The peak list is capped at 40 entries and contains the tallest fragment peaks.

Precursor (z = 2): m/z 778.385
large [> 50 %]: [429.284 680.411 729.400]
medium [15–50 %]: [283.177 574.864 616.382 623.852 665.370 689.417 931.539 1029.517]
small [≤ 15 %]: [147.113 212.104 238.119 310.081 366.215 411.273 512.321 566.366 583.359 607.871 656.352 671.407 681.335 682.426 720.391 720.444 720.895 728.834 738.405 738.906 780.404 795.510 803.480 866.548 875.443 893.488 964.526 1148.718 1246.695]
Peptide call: GAT(+79.97)PGKALVAT(+79.97)PGKK [0.99]
Elemental formula: C62H112N18O24P2
Theoretical neutral mass: 1554.7572 Da
Matched intensity: 68%
Backbone bonds with an ion: 7 of 14
Peaks accounted for:
147.113: y1
429.284: y4
681.335: y6
780.404: y7
893.488: y8
964.526: y9
1246.695: y12
623.852: y12^2
310.081: b3
875.443: b9
411.273: y4-H2O
512.321: y5-H3PO4
583.359: y6-H3PO4
682.426: y7-H3PO4
795.510: y8-H3PO4
866.548: y9-H3PO4
1148.718: y12-H3PO4
574.864: y12-H3PO4^2
665.370: y13-H3PO4^2
212.104: b3-H3PO4
1029.517: b11-H3PO4
656.352: b14-H3PO4^2
729.400: p-H3PO4^2
283.177: PGK internal
566.366: PGKALV internal

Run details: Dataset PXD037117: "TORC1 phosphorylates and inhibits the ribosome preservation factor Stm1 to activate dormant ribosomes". Species listed for the study: Saccharomyces cerevisiae and Homo sapiens. Conditions of this sample: extract: phosphopeptides (Fe(III)-IMAC enrichment). Instrument of acquisition: Orbitrap Fusion Lumos.